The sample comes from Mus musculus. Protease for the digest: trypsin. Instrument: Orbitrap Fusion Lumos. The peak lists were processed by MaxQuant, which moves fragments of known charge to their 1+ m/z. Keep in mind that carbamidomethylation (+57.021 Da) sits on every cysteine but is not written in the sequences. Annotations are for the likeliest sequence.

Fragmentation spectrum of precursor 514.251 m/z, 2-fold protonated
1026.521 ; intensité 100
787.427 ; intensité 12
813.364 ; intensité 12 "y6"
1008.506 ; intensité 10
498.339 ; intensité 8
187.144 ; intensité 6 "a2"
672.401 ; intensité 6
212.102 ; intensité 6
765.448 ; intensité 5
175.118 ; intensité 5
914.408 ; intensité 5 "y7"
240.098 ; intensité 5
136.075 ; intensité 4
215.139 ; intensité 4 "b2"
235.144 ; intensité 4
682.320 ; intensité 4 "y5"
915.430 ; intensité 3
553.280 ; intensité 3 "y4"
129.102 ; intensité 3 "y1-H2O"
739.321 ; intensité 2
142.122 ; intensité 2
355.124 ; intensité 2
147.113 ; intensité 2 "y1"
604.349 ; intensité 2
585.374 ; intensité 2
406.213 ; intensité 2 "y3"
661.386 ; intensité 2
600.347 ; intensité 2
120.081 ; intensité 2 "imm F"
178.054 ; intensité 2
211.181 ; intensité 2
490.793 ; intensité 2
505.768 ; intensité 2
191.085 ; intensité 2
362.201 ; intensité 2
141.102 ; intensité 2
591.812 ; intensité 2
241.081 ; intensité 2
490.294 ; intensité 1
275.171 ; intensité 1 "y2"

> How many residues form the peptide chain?
Peptide length = 8 residues.

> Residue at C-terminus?
Lysine (K)

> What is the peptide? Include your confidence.
LTMEFMQK
Confidence: very high
Runners-up: none close